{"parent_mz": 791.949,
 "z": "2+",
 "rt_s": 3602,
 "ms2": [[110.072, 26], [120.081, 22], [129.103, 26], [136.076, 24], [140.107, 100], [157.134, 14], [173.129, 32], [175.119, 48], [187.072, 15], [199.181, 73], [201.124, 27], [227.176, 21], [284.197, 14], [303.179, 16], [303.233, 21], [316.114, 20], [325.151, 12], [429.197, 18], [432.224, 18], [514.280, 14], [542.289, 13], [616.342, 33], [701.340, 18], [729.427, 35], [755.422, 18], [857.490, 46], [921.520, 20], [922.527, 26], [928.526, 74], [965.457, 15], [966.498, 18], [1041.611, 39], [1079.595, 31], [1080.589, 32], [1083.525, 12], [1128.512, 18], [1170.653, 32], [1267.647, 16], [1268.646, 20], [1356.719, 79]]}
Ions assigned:
  175.12 y1
  303.18 y2
  432.22 y3
  616.34 y4
  729.43 y5
  857.49 y6
  928.53 y7
  1041.61 y8
  1170.65 y9
  1356.72 y11
  227.18 b2
  284.20 b3
  542.29 b5
  199.18 a2
  187.07 internal GE
  316.11 internal GEE
  429.20 internal IGEE
Leading candidate: LIGEELAQLK[+56.0262]EQR
Certainty: highly likely, 90%
Mods: propionylation on K10; Elemental formula: C69H119N19O23; Theoretical neutral mass: 1581.8726 Da; Backbone bonds with an ion: 11 of 12; From protein: Ataxin-3 (ATXN3, P54252); Position in protein: 191-203; Observed mass: 1581.883 Da

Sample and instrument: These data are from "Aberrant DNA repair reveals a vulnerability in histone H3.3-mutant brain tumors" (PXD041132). The biological material was derived from Homo sapiens. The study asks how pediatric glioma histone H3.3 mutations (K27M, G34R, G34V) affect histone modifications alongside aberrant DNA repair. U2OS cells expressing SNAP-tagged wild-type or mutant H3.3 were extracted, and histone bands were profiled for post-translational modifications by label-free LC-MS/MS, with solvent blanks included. Recorded for this sample: strain: U2OS; material: cells (histone gel bands from total extract). Digest: trypsin. Tandem mass spectra were obtained on Q Exactive HF by means of HCD fragmentation.